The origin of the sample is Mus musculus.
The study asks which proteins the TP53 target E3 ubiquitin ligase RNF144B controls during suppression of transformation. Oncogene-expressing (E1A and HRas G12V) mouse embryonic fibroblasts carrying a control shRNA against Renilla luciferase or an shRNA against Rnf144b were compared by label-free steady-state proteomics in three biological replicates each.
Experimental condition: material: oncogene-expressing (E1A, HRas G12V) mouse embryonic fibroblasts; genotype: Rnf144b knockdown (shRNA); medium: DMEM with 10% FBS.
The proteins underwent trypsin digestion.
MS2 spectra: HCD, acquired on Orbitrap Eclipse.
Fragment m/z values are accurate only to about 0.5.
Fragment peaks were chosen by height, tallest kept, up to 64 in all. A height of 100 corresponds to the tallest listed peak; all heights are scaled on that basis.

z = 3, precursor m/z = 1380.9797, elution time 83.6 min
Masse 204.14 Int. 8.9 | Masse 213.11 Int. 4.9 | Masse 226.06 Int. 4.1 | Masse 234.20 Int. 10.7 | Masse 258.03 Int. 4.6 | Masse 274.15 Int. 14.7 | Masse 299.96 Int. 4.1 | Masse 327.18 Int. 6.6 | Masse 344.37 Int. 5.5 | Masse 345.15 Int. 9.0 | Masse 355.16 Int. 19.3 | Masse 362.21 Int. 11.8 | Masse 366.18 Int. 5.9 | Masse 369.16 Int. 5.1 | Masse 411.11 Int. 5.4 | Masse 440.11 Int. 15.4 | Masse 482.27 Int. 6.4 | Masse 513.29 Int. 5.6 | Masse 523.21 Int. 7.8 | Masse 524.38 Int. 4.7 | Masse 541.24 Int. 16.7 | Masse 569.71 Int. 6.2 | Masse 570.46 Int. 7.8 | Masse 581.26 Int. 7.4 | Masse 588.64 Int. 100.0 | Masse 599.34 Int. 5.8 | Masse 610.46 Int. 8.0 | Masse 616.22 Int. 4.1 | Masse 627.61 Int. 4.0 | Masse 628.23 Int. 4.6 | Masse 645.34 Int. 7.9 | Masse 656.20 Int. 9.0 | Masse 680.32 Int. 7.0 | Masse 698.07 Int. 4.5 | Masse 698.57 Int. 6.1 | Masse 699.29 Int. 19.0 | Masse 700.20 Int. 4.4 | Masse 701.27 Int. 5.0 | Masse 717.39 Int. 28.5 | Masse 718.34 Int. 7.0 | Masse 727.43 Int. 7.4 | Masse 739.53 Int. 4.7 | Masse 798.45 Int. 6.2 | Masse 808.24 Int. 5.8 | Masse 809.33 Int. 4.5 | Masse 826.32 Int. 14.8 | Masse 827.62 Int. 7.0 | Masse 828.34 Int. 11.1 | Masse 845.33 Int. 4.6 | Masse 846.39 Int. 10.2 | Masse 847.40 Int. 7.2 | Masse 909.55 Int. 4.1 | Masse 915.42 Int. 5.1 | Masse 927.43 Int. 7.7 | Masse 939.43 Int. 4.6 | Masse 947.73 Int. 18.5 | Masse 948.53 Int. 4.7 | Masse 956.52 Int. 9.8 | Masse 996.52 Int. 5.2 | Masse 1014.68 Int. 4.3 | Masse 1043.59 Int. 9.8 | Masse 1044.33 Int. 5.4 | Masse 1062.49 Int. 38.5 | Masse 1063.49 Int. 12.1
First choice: VVTSPDVQTSEAQPQEGEDGLGSANLVEQLDTEEPEQSK - high, 90%
Mods: none | Chemical formula: C171H274N46O73 | Calculated monoisotopic mass: 4139.9142 Da | Protein match: Small ribosomal subunit protein mS27 (Mrps27, Q8BK72) | Location: 289-327 | Species: Mus musculus | Observed mass: 4139.917 Da | Order not fixed by the main ion series: V1-D6, V7-Q8, E11-S23, A24-Q29, D31-T32, E34-E36, S38-K39
Annotated peaks: 234.20 y2, 362.21 y3, 717.39 y6, 846.39 y7, 1062.49 y9, 588.64 y10++, 915.42 y16++, 599.34 b6, 826.32 b8, 927.43 b9, 1014.68 b10, 345.15 y3-NH3, 699.29 y6-H2O, 828.34 y7-H2O, 909.55 b9-H2O, 996.52 b10-H2O, 700.20 y6-H2O 13C, 718.34 y6 13C, 847.40 y7 13C, 1063.49 y9 13C